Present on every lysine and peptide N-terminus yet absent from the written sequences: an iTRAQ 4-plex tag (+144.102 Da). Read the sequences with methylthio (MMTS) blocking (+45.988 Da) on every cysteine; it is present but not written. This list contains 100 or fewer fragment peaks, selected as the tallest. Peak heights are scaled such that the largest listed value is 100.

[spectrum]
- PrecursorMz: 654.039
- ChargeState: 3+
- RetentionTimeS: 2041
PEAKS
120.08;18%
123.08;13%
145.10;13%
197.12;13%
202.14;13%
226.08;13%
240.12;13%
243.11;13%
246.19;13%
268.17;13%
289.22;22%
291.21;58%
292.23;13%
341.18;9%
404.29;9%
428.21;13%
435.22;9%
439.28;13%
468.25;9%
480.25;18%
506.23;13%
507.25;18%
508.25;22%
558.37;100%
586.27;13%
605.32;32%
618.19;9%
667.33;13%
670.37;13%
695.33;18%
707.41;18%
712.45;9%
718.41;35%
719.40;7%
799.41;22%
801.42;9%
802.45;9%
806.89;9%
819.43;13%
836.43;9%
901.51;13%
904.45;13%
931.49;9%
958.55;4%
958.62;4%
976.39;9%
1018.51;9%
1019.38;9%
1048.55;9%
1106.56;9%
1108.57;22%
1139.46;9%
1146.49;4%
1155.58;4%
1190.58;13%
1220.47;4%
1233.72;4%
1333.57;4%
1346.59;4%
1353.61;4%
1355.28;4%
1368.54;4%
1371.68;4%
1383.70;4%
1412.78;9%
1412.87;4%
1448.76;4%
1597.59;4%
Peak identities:
internal PGI 268.17
y1 291.21
b3 506.23
y4 558.37
b4 605.32
b6-H2O 801.42
b6 819.43
b9 1190.58
ID: M(+15.99)VDVLTEQNIVPGIK
Chance of being right: 90%
PTMs: oxidation on M1; Intensity explained: 28%; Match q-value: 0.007; Species: Corchorus olitorius; Neutral mass: 1959.095 Da; Residues whose order the peaks leave open: M1-D3, L5-T6, E7-N9, I10-V11, P12-I14

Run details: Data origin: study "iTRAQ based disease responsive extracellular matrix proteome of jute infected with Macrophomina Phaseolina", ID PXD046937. This sample is of Corchorus olitorius origin. The peptides come from proteins digested with trypsin. Spectra from TripleTOF 6600.